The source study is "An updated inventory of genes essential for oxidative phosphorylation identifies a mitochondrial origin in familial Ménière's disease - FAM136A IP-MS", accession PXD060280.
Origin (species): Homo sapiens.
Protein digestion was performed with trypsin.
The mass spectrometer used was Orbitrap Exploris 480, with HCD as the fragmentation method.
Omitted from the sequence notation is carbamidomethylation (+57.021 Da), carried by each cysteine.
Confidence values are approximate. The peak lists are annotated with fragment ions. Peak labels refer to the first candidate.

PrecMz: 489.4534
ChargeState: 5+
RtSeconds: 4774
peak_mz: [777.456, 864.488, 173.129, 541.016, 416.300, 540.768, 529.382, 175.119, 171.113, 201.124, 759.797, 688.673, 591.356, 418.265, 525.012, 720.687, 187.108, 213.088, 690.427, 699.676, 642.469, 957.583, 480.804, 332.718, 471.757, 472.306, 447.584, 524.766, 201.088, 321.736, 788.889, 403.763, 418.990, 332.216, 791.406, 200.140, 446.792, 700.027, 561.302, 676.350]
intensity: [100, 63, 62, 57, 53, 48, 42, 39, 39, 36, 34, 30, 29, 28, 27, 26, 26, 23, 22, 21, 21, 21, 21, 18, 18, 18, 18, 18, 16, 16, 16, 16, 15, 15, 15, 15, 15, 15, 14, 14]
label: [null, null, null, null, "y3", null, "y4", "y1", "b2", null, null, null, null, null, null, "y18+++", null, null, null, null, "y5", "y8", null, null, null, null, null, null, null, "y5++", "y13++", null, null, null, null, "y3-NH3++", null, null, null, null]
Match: LGLPDENKGDM(ox)HYDAEIILKR (prob. 90%)
Chemical formula: C106H171N29O35S
Mass error: +3.8 ppm
Explained intensity: 25%
Cleavages seen: 8 of 20
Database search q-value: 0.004
Protein's organism: Homo sapiens
Measured neutral mass: 2442.231 Da